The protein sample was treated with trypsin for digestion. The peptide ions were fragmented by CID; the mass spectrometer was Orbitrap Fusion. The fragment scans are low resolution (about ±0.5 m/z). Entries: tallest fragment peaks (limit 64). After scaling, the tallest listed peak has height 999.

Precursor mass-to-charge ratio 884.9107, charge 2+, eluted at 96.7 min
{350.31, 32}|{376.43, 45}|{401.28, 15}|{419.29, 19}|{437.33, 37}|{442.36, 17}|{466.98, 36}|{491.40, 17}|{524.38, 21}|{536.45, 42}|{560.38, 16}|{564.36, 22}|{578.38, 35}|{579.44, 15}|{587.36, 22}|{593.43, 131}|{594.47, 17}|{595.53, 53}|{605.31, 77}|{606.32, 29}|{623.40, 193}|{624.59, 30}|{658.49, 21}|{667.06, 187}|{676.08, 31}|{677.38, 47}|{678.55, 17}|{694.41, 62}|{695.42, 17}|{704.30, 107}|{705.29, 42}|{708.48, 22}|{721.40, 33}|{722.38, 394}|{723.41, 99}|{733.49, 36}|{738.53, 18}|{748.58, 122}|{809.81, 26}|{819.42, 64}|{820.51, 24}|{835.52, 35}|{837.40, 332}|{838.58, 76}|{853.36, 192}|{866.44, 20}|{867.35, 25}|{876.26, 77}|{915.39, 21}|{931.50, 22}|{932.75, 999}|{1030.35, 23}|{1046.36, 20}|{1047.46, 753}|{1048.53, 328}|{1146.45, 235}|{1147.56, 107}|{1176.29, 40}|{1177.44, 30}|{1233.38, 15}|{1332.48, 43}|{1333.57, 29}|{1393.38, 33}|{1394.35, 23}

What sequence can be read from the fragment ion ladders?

The precursor has m/z 884.9107 and charge 2+, which gives a neutral mass of 1767.807 Da.

Reading the y ions from the C-terminus, with water plus a proton (19.018) as the start:
y1 376.43: +357.41 = K(+229.16)
y2 536.45: +160.02 = C(+57.02)
y3 593.43: +56.98 = G
y4 721.40: +127.97 = Q
y5 835.52: +114.12 = N
y6 932.75: +97.23 = P
y7 1047.46: +114.71 = D
y8 1146.45: +98.99 = V
Mass difference, last y ion to MH+: 622.36 = a gap (residues unknown)

b series, read from the N-terminus, starting from a proton (1.007):
b ion 437.33: +436.32 = a gap (residues unknown)
b ion 623.40: +186.07 = W
b ion 722.38: +98.98 = V
b ion 837.40: +115.02 = D

So far the sequence reads <gap 436.32>WVDPNQGC[Carbamidomethyl]K[TMT6plex], with masses in place of the unread parts.

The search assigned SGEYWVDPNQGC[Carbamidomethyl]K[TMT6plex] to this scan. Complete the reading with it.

436.32: SGEY, 436.159 by calculation
Its calculated mass is 1767.809 Da, and the precursor gives 1767.807.

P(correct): 0.99
Peaks accounted for: 932.75 y6+, 1047.46 y7+, 722.38 b6+, 837.40 b7+, 1146.45 y8+, 623.40 b5+, 667.06 y9++, 593.43 y3+, 748.58 y10++, 1147.56 y8+ isotope, 704.30 b6-H2O+ or y4-NH3+, 723.41 b6+ isotope, 605.31 b5-H2O+, 838.58 b7+ isotope, 819.42 b7-H2O+, 694.41 a6+, 376.43 y1+, 536.45 y2+, 437.33 b4+, 466.98 y6++, 835.52 y5+, 721.40 y4+, 624.59 b5+ isotope, 606.32 b5-H2O+ isotope, 820.51 b7-H2O+ isotope, 524.38 y7++, 419.29 b4-H2O+, 594.47 y3+ isotope